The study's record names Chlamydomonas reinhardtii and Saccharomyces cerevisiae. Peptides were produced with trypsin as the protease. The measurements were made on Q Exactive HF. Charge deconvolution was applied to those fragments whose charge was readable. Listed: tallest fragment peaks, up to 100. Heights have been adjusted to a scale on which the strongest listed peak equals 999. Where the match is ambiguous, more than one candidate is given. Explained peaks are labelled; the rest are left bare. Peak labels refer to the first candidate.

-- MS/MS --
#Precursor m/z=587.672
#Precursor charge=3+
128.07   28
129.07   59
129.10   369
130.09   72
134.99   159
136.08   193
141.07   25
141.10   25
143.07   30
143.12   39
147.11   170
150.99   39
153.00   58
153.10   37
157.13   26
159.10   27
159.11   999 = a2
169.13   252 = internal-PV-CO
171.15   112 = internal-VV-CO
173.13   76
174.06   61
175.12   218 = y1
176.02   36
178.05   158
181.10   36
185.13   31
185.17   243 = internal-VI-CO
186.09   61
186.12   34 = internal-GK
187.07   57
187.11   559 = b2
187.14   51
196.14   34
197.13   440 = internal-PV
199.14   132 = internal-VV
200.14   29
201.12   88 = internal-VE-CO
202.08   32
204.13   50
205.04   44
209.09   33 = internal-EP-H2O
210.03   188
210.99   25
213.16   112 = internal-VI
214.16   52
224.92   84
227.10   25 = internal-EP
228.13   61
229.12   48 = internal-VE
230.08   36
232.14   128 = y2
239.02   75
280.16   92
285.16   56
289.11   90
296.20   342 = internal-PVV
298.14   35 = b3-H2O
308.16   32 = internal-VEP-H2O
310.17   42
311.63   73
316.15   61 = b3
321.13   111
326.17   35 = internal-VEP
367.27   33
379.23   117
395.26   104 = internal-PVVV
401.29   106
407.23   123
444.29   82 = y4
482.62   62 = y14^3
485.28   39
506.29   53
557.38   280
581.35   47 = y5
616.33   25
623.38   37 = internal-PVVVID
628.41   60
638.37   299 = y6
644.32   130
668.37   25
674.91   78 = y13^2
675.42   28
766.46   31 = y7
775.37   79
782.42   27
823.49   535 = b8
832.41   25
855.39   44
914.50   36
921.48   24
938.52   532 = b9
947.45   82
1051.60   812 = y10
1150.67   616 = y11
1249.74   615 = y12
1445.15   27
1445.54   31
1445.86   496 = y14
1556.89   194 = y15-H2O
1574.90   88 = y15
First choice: SVEPVVVIDGKGHLVGR
Chance of being right: 0.99
PTMs: none | Chemical formula: C78H133N23O23 | Calculated mass: 1759.9945 Da | Bonds covered: 14 of 16 | Protein's organism: Saccharomyces cerevisiae | Order taken from the database: S1-V2, L14-V15